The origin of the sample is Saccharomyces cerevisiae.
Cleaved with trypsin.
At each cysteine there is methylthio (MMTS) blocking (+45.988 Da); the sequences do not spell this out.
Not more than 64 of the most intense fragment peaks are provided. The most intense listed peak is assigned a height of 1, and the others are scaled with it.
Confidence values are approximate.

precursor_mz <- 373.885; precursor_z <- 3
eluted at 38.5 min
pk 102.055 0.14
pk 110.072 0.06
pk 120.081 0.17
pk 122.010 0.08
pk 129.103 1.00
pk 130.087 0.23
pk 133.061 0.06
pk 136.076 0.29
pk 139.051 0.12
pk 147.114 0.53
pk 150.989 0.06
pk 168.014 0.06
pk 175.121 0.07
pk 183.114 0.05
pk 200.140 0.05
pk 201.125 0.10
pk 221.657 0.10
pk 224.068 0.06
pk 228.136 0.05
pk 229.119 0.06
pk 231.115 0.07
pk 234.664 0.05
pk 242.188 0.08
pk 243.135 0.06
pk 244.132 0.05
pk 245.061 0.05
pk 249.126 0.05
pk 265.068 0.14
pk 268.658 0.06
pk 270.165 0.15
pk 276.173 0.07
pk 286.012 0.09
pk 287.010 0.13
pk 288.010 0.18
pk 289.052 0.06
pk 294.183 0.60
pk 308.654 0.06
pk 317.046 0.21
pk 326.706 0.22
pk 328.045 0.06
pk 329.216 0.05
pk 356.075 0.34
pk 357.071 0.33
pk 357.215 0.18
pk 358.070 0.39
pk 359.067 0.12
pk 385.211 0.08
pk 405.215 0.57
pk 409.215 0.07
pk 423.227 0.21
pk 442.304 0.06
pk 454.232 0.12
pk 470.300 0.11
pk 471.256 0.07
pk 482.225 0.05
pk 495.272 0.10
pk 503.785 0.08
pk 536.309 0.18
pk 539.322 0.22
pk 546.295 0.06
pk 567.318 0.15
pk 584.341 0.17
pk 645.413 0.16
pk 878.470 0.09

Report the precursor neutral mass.
M = (m/z − 1.00728) × 3 = 1118.633 Da.

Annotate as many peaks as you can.
- 147.114: y1 +K
- 294.183: y2 +F
- 423.227: y3 +E
- 536.309: y4 +I
- 268.658: y4++
- 878.470: y7 +DLN
- 503.785: y8++ +K
- 242.188: b2 +LK
- 357.215: b3 +D
- 470.300: b4 +L
- 584.341: b5 +N
- 129.103: y1-H2O
- 130.087: y1-NH3
- 276.173: y2-H2O
- 405.215: y3-H2O
- 495.272: y8-NH3++
- 567.318: b5-NH3
- 442.304: a4
- 471.256: internal KDLN
- 102.055: imm(E)
- 120.081: imm(F)

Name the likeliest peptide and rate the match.
LKDLNIEFK
Chance of being right: 99%

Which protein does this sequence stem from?
ATP-dependent bile acid permease (YBT1, P32386), residues 712 to 720.

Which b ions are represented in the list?
b2, b3, b4 and b5.